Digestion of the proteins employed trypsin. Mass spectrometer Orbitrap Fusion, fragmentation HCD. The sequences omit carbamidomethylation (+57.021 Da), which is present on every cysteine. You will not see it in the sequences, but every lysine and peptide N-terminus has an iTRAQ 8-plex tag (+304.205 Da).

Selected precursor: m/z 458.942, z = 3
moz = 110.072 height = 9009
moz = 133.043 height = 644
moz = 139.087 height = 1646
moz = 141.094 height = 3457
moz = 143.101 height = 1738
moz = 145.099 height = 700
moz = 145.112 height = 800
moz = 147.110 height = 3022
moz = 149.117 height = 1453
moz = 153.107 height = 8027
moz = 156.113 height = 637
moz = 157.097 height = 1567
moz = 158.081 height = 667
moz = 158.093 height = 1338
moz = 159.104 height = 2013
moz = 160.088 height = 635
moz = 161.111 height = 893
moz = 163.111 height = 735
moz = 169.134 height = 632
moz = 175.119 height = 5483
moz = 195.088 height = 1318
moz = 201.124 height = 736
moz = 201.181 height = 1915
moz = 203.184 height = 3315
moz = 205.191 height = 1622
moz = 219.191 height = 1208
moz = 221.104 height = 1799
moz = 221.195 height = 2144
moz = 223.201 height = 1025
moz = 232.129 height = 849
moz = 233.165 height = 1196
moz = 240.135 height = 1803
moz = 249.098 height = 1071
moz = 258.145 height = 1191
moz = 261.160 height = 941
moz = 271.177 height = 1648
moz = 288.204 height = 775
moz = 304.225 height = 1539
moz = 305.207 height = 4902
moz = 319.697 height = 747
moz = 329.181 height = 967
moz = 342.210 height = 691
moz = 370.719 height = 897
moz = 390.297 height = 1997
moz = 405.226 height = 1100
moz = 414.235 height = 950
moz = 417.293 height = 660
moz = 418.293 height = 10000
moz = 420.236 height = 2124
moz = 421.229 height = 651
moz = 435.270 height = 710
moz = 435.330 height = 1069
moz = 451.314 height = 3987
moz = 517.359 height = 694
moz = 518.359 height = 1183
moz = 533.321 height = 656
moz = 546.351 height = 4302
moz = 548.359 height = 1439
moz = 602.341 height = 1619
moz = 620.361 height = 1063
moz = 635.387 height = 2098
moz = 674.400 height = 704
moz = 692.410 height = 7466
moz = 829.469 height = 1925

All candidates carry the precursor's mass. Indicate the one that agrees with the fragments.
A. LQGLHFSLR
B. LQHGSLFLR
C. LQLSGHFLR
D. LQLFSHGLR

B fits best.

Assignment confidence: high
Fragment annotation: {"b1": 418.29, "imm H": 110.07, "y6": 692.41, "y1": 175.12, "b2": 546.35, "y5": 635.39, "a1": 390.30, "y7": 829.47, "int. GSL-H2O": 240.14, "y2-NH3": 271.18, "y4": 548.36, "y1-NH3": 158.09, "int. HG": 195.09, "int. LF-CO": 233.17, "int. GSL": 258.15, "a2": 518.36, "b5-H2O++": 405.23, "b5++": 414.24, "int. LF": 261.16, "b4++": 370.72, "y2": 288.20, "int. SL": 201.12, "y3": 435.27, "y6-H2O": 674.40, "b3++": 342.21}